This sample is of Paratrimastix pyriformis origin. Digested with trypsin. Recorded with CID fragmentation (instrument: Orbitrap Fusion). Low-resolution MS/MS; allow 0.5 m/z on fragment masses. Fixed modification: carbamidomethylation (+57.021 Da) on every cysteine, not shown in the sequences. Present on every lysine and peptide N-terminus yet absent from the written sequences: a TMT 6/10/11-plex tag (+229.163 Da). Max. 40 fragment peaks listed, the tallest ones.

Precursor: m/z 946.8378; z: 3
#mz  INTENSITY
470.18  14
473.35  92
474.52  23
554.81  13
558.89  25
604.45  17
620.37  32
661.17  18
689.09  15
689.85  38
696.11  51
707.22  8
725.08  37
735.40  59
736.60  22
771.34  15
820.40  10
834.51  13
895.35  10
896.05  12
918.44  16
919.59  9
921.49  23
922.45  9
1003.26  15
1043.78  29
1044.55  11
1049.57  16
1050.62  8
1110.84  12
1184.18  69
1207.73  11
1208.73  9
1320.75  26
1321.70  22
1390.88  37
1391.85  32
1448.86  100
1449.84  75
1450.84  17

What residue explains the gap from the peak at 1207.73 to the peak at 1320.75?
Measured gap 113.02 versus residue mass 113.08: a match to leucine or isoleucine (L/I).

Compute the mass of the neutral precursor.
Using (m/z − 1.00728) × 3, the mass is 2837.492 Da.

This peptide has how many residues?
22 residues.

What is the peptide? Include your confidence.
DGTGFLQCVLGAPMIQSVDFPK (prob. 0.99)

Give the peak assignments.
[(1448.86, "b12"), (473.35, "y2"), (1449.84, "b12 isotope"), (735.40, "y4"), (696.11, "y10^2+"), (689.85, "b11^2+"), (725.08, "b12^2+"), (1390.88, "y10"), (620.37, "y3"), (1391.85, "y10 isotope"), (1043.78, "b18-H2O^2+"), (1320.75, "b10"), (921.49, "y6"), (474.52, "y2 isotope"), (736.60, "y4 isotope"), (1321.70, "b10 isotope"), (604.45, "b9^2+"), (1049.57, "y7"), (1003.26, "b17^2+"), (834.51, "y5"), (554.81, "b8^2+"), (1207.73, "b9"), (895.35, "b15^2+"), (820.40, "b6"), (1208.73, "b9 isotope"), (922.45, "y6 isotope"), (1050.62, "y7 isotope"), (707.22, "b5")]

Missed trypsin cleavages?
Missed sites: 0.

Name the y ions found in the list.
y2, y3, y4, y5, y6, y7 and y10.

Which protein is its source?
asparagine--tRNA ligase (PAPYR_7293, A0ABQ8UDE5), residues 146 to 167.

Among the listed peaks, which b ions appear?
b5, b6, b8, b9, b10, b11, b12, b15 and b17.